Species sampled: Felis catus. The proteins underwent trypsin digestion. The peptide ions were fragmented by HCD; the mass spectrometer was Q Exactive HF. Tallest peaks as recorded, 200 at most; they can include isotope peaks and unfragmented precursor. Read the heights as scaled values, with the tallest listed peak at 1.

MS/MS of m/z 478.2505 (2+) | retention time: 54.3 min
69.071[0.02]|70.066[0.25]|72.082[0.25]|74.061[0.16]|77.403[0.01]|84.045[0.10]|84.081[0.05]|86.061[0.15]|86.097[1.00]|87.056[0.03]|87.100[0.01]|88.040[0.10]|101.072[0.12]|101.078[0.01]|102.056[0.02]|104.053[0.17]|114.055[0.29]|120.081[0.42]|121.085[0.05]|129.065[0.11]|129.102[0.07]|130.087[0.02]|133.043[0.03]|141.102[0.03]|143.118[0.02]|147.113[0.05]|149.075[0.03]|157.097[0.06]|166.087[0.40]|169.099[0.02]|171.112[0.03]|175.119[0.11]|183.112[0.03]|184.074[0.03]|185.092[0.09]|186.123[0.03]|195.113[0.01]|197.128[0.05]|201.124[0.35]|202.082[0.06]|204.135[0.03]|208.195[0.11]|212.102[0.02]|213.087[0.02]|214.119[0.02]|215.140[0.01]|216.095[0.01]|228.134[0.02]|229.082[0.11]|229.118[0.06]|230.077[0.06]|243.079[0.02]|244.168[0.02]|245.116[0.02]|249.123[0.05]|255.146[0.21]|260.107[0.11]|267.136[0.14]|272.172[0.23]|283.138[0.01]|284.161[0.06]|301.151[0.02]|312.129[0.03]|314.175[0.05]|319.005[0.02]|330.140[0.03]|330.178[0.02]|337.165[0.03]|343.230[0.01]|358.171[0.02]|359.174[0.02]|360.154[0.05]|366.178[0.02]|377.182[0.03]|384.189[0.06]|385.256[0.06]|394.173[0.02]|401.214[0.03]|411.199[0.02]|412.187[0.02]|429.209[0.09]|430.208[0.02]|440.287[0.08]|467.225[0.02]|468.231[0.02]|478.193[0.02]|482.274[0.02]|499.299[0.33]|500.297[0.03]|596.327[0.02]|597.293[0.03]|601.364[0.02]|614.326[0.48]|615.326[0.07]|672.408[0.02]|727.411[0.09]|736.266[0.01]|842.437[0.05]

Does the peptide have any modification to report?
Yes, the peptide bears acetylation on the N-terminus.

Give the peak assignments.
70.07 is immonium P | 86.06 is a1 | 86.10 is immonium L/I | 87.06 is immonium N | 87.10 is immonium L/I isotope | 88.04 is immonium D | 114.06 is b1 | 175.12 is y1 | 201.12 is DI-CO internal | 202.08 is DN-CO internal | 228.13 is NL internal | 229.08 is b2 | 229.12 is DI internal | 230.08 is DN internal | 255.15 is y2-NH3 | 272.17 is y2 | 314.18 is a3 | 385.26 is y3 | 482.27 is y4-NH3 | 499.30 is y4 | 614.33 is y5 | 615.33 is y5 isotope | 727.41 is y6 | 842.44 is y7

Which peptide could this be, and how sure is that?
[Acetyl]-ADIDNLPR
Certainty: 99%

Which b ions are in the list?
b1 and b2.